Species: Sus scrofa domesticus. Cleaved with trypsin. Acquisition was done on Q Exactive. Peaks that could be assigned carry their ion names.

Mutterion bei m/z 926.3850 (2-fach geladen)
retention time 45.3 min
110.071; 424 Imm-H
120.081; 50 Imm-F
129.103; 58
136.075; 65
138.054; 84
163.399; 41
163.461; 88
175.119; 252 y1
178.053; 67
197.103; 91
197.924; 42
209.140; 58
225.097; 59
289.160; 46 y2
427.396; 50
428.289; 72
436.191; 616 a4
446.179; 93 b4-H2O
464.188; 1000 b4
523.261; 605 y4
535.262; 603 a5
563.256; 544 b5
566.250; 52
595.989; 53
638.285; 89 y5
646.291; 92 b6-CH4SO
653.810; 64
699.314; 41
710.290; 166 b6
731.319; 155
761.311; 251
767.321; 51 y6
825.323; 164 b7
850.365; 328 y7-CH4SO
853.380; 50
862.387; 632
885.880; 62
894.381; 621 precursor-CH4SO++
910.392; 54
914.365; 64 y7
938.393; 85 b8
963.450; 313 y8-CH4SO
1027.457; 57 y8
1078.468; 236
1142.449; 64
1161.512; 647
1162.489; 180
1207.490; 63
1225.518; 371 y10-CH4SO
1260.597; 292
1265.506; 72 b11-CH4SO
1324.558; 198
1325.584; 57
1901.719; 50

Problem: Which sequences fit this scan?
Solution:
1. (pyro)-QQSHVM(ox)DIM(ox)EDSFNR (0.99)

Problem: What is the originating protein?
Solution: Clusterin (CLU, Q29549), residues 168 to 182; the same sequence is also encoded elsewhere (other genes: 13).

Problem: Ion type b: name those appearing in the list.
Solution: b4, b5, b6, b7 and b8.

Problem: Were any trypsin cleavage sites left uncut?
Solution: No site was missed.

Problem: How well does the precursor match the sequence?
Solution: Error -0.5 ppm vs. calculated m/z 926.3855.